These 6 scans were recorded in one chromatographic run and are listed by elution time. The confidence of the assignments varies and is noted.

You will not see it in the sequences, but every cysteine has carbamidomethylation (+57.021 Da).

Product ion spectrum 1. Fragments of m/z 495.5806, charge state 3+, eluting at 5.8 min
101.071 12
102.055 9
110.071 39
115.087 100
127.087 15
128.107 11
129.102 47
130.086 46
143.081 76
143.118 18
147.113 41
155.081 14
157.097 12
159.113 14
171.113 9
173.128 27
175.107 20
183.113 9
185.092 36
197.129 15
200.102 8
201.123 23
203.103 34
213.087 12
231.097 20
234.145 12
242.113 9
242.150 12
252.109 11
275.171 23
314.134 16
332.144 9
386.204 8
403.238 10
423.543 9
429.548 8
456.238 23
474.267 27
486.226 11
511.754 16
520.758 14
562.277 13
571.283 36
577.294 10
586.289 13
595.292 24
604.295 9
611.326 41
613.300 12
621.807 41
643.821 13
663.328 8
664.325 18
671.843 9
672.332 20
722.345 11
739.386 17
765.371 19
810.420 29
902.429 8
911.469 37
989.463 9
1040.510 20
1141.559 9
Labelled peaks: 147.113 is y1 +K, 275.171 is y3 +GA, 474.267 is y5 +AQ, 611.326 is y6 +H, 739.386 is y7 +Q, 810.420 is y8 +A, 911.469 is y9 +T, 456.238 is y9(2+), 1040.510 is y10 +E, 520.758 is y10(2+), 1141.559 is y11 +T, 571.283 is y11(2+), 621.807 is y12(2+) +T, 143.081 is b2 +AA, 242.150 is b3 +V, 129.102 is y1-18, 130.086 is y1-17, 201.123 is y2-17, 386.204 is y4-17, 511.754 is y10-18(2+), 562.277 is y11-18(2+), 613.300 is y12-17(2+), 115.087 is a2, 143.118 is internal-AV-28, 171.113 is internal-AV, 175.107 is internal-TT-28, 185.092 is internal-TT-18, 200.102 is internal-AQ, 203.103 is internal-TT, 213.087 is internal-TE-18, 231.097 is internal-TE, 314.134 is internal-TTE-18, 332.144 is internal-TTE, 101.071 is Imm-Q, 102.055 is Imm-E, 110.071 is Imm-H
Proposed peptide: AAVTTETAQHAQGAK with an M+1 precursor
Probability correct: 90%
Close rivals: none found
Share of listed intensity explained: 73%
Protein's organism: Homo sapiens
Observed mass: 1483.720 Da (M+1 peak)

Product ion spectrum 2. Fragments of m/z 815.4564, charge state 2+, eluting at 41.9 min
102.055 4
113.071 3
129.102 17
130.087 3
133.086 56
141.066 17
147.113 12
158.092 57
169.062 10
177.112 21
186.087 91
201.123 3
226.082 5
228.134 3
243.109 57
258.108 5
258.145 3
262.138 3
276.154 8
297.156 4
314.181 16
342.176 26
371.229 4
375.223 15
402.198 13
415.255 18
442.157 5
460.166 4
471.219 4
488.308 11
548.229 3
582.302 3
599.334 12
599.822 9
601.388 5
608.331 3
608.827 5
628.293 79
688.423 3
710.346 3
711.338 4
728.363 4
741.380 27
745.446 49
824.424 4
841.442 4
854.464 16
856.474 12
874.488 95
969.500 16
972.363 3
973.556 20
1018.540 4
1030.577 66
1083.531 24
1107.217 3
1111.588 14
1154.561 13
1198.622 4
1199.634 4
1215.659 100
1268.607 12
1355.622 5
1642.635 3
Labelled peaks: 147.113 is y1 +K, 276.154 is y2 +E, 375.223 is y3 +V, 488.308 is y4 +I, 601.388 is y5 +L, 688.423 is y6 +S, 745.446 is y7 +G, 874.488 is y8 +E, 973.556 is y9 +V, 1030.577 is y10 +G, 1215.659 is y12 +NA, 608.331 is y12(2+), 129.102 is y1-18, 130.087 is y1-17, 258.145 is y2-18, 856.474 is y8-18, 1198.622 is y12-17, 599.822 is y12-17(2+), 228.134 is internal-AGV, 243.109 is internal-NAG, 314.181 is internal-AKN, 342.176 is internal-NAGV, 371.229 is internal-GSLI, 102.055 is Imm-E, 608.827 is y12(2+) M+1, 1199.634 is y12-17 M+1
Proposed peptide: TIAKNAGVEGSLIVEK with an M+1 precursor
Probability correct: 55%
Close rivals: TIAKN[+0.9840]AGVEGSLIVEK - 35%
Either deamidation, or the instrument picked a heavier isotope.
Protein's organism: Homo sapiens
Observed mass: 1628.898 Da (M+1 peak)

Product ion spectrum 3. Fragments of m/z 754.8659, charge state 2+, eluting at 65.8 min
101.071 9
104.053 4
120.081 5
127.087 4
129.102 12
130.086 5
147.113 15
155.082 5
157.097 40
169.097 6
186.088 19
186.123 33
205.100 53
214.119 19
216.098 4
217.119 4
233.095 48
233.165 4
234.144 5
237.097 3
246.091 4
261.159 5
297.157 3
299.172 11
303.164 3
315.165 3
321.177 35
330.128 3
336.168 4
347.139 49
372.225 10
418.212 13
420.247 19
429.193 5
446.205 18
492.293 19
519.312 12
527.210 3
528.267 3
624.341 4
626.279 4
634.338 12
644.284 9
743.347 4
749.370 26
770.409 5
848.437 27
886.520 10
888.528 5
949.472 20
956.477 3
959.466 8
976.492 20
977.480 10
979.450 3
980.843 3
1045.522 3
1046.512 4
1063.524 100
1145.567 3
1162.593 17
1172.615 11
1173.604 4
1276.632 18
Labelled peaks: 147.113 is y1 +K, 234.144 is y2 +S, 321.177 is y3 +S, 420.247 is y4 +V, 519.312 is y5 +V, 634.338 is y6 +D, 749.370 is y7 +D, 848.437 is y8 +V, 976.492 is y9 +Q, 1063.524 is y10 +S, 1162.593 is y11 +V, 1276.632 is y12 +N, 233.095 is b2 +TM, 347.139 is b3 +N, 446.205 is b4 +V, 129.102 is y1-18, 130.086 is y1-17, 217.119 is y2-17, 303.164 is y3-18, 959.466 is y9-17, 1045.522 is y10-18, 1145.567 is y11-17, 205.100 is a2, 418.212 is a4, 186.123 is internal-NV-28, 214.119 is internal-NV, 216.098 is internal-SQ, 246.091 is internal-MN, 297.157 is internal-VSQ-18, 315.165 is internal-VSQ, 330.128 is internal-VDD, 101.071 is Imm-Q, 104.053 is Imm-M
Proposed peptide: TMNVSQVDDVVSSK
Probability correct: 99%
Close rivals: none found
Share of listed intensity explained: 71%
Protein's organism: Homo sapiens
Observed mass: 1507.717 Da

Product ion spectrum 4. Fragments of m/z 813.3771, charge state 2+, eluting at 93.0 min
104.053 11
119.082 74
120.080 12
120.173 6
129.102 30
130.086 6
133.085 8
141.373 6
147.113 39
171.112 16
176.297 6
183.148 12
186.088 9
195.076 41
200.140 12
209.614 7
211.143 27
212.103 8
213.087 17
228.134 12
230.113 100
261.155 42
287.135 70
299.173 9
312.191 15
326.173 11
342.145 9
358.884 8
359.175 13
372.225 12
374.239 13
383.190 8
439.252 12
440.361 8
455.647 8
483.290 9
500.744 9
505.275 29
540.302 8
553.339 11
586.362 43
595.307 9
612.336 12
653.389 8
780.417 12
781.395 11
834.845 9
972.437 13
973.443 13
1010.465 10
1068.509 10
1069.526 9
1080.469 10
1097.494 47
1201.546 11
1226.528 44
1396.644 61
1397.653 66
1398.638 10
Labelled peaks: 147.113 is y1 +K, 261.155 is y2 +N, 374.239 is y3 +L, 505.275 is y4 +M, 781.395 is y6 +FE, 1010.465 is y8 +ND, 1097.494 is y9 +S, 1226.528 is y10 +E, 1396.644 is y12 +GL, 230.113 is b2 +TQ, 287.135 is b3 +G, 129.102 is y1-18, 130.086 is y1-17, 1080.469 is y9-17, 212.103 is b2-18, 213.087 is b2-17, 383.190 is b4-17, 171.112 is internal-GL, 186.088 is internal-QG, 200.140 is internal-LN-28, 228.134 is internal-LN, 299.173 is internal-QGL, 359.175 is internal-MLN, 104.053 is Imm-M, 120.080 is Imm-F, 1397.653 is y12 M+1
Proposed peptide: TQGLESNDFEMLNK
Probability correct: 99%
Close rivals: none found
Share of listed intensity explained: 60%
Protein's organism: Homo sapiens
Observed mass: 1624.740 Da

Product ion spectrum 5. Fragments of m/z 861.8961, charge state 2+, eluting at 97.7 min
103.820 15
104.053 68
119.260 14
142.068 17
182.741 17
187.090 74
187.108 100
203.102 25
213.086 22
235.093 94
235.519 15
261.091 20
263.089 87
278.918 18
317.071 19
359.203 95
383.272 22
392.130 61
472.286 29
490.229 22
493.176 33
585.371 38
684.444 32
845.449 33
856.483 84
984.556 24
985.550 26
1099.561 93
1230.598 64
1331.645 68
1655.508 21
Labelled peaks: 203.102 is y2 +PS, 359.203 is y3 +R, 472.286 is y4 +I, 585.371 is y5 +I, 684.444 is y6 +V, 856.483 is y8 +GD, 984.556 is y9 +Q, 1099.561 is y10 +D, 1230.598 is y11 +M, 1331.645 is y12 +T, 263.089 is b2 +MM, 392.130 is b3 +E, 493.176 is b4 +T, 235.093 is a2, 261.091 is internal-ME, 104.053 is Imm-M
Proposed peptide: MMETMDQGDVIIRPS
Probability correct: 99%
Close rivals: none found
Share of listed intensity explained: 68%
Protein's organism: Homo sapiens
Observed mass: 1721.778 Da

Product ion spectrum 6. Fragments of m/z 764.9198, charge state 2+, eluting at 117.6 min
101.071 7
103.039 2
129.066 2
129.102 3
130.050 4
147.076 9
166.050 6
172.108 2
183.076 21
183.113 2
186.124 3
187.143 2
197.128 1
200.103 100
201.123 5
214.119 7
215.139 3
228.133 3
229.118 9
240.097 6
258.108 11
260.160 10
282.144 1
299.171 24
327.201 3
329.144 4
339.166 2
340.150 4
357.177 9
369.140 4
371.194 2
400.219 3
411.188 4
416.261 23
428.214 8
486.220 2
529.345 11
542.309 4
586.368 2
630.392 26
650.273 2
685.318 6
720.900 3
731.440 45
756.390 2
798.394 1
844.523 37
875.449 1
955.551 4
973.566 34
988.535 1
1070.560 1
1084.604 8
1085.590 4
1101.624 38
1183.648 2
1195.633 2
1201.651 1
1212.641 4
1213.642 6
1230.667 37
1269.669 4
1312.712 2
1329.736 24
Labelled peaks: 147.076 is y1 +Q, 260.160 is y2 +L, 416.261 is y3 +R, 529.345 is y4 +L, 630.392 is y5 +T, 731.440 is y6 +T, 844.523 is y7 +L, 973.566 is y8 +E, 1101.624 is y9 +Q, 1230.667 is y10 +E, 1329.736 is y11 +V, 200.103 is b2 +AQ, 299.171 is b3 +V, 428.214 is b4 +E, 685.318 is b6 +QE, 798.394 is b7 +L, 1269.669 is b11, 129.066 is y1-18, 130.050 is y1-17, 955.551 is y8-18, 1084.604 is y9-17, 542.309 is y9-18(2+), 1213.642 is y10-17, 1312.712 is y11-17, 183.076 is b2-17, 282.144 is b3-17, 411.188 is b4-17, 172.108 is a2, 400.219 is a4, 187.143 is internal-LT-28, 197.128 is internal-LT-18, 201.123 is internal-VE-28, 215.139 is internal-LT, 228.133 is internal-QV, 229.118 is internal-VE, 240.097 is internal-EQ-18, 258.108 is internal-EQ, 339.166 is internal-QVE-18, 357.177 is internal-QVE, 371.194 is internal-QEL, 486.220 is internal-VEQE, 101.071 is Imm-Q
Proposed peptide: AQVEQELTTLRLQ
Probability correct: 99%
Close rivals: none found
Share of listed intensity explained: 90%
Protein's organism: Homo sapiens
Observed mass: 1527.825 Da

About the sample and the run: The sample was sourced from Homo sapiens. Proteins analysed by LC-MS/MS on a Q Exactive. Sample conditions: method: Q Exactive, LC-MS/MS. Acquired with HCD fragmentation.